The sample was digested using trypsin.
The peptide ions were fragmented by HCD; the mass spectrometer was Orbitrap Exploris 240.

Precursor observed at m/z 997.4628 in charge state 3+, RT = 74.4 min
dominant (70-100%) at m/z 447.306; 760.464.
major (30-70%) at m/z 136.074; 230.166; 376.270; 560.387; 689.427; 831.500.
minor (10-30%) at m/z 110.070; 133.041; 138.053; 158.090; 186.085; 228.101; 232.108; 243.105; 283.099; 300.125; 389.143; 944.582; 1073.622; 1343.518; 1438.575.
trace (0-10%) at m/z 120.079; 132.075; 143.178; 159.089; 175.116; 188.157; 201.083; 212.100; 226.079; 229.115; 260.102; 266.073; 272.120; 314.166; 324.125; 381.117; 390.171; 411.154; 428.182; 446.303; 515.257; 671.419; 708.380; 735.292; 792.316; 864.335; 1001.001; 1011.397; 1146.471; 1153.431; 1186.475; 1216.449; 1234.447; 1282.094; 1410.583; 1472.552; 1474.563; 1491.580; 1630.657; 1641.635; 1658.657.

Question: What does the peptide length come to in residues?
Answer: 24 residues.

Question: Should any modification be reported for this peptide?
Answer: Yes, specifically carbamidomethylation on C15 and a TMT 6/10/11-plex tag on K24.

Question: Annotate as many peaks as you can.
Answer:
  376.270 y(1) +K(+229.16)
  447.306 y(2) +A
  560.387 y(3) +I
  689.427 y(4) +E
  760.464 y(5) +A
  831.500 y(6) +A
  944.582 y(7) +L
  1073.622 y(8) +E
  1001.001 y(15)++
  1282.094 y(20)++
  186.085 b(2) +NA
  300.125 b(3) +N
  428.182 b(4) +Q
  1146.471 b(10)
  1438.575 b(12) +YE
  1658.657 b(14) +GY
  671.419 y(4)-H2O
  283.099 b(3)-NH3
  411.154 b(4)-NH3
  1641.635 b(14)-NH3
  158.090 a(2)
  1410.583 a(12)
  1630.657 a(14)
  201.083 int AE
  229.115 int VE
  232.108 int C(+57.02)V-CO
  243.105 int NQ
  260.102 int C(+57.02)V
  272.120 int AAE
  314.166 int ELA
  381.117 int GYC(+57.02)
  389.143 int C(+57.02)VE
  390.171 int NQF
  120.079 F immonium
  133.041 C(cam) immonium
  136.074 Y immonium
  230.166 intact tag

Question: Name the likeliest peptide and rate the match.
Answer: NANQFEGNDRYEGYC(+57.02)VELAAEIAK(+229.16), probability 99%

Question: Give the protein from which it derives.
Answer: Glutamate receptor 1 (Gria1, P23818), residues 425 to 448.